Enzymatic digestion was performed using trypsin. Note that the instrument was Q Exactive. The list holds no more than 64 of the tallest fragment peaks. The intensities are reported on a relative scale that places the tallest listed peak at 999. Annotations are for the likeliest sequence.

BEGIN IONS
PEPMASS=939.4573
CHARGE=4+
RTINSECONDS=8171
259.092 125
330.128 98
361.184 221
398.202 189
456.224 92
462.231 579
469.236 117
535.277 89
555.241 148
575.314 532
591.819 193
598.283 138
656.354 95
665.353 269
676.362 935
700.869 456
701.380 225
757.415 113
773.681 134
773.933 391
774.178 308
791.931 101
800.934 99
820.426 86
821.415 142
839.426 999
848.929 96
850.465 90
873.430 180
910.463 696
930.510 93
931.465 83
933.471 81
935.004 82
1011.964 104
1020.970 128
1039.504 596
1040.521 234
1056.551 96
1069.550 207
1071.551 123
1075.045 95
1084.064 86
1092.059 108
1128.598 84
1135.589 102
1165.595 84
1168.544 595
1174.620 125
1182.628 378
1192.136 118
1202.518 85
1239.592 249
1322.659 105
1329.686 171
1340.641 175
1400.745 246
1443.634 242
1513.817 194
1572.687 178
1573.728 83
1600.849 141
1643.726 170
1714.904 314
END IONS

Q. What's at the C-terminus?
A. Arginine, symbol R.

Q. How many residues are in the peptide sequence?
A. 35 residues in total.

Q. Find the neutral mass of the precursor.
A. Mass (neutral) 3753.800 Da, computed as (m/z − 1.00728) × 4.

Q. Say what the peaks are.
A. y3 = 361.184, y4 = 462.231, y5 = 575.314, y6 = 676.362, y7 = 839.426, y8 = 910.463, y9 = 1039.504, y10 = 1168.544, y11 = 1239.592, y12 = 1340.641, y13 = 1443.634, y14 = 1572.687, y15 = 1643.726, y19++ = 1020.970, b8 = 873.430, b10 = 1069.550, b10++ = 535.277, b11 = 1182.628, b11++ = 591.819, b12 = 1329.686, b12++ = 665.353, b13 = 1400.745, b13++ = 700.869, b14 = 1513.817, b14++ = 757.415, b15 = 1600.849, b15++ = 800.934, b16 = 1714.904, b20++ = 1056.551, b21++ = 1092.059, y7-H2O = 821.415, y19-H2O++ = 1011.964, b5-H2O = 456.224, b11-NH3 = 1165.595, b12-H2O++ = 656.354, b15-H2O++ = 791.931, internal EE = 259.092, internal AEE = 330.128, internal PTAQ = 398.202, internal PTAQAE = 598.283

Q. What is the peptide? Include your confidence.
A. AMASINERPVIFALSNPTAQAECTAEEAYTLTEGR - 0.99

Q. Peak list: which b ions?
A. b8, b10, b11, b12, b13, b14, b15, b16, b20 and b21.

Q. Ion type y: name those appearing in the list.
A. y3, y4, y5, y6, y7, y8, y9, y10, y11, y12, y13, y14, y15 and y19.